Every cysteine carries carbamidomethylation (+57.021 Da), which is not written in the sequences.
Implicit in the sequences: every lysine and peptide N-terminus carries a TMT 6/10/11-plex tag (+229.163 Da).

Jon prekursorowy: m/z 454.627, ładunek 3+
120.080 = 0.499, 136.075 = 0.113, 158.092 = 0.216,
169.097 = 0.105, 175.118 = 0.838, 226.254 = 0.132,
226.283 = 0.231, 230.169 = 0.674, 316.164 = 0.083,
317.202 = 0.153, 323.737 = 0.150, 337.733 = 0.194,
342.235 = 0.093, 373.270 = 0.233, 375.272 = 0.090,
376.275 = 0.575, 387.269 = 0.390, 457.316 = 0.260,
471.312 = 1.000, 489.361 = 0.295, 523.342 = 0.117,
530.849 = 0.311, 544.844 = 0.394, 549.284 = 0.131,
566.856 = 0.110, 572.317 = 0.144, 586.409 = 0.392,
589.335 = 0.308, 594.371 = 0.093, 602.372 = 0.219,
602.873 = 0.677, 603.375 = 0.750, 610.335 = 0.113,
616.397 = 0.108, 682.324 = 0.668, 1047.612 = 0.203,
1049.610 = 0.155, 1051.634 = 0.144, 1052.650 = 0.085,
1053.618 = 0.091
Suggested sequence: SKVPAFVR (99%)
Mods: only the fixed ones
Molecular formula: C58[13C]8H110N14[15N]2O14
Share of listed intensity explained: 44%
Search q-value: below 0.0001
Order taken from the database: P4-A5
Peak identities: [(120.080, "Imm-F"), (158.092, "y1-NH3"), (175.118, "y1"), (230.169, "cleaved tag"), (316.164, "int PAF"), (317.202, "b1"), (337.733, "b2++"), (387.269, "b3++"), (471.312, "b5++"), (523.342, "y7++"), (544.844, "b6++"), (572.317, "y5-NH3"), (589.335, "y5"), (594.371, "b7++")]

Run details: Taxonomy: Homo sapiens. Sample conditions: strain: SaOS-2; material: osteosarcoma cells; tmt mix: MST4 overexpression and empty vector control, three replicates each. The proteins underwent trypsin digestion. Setup: Orbitrap Fusion, HCD.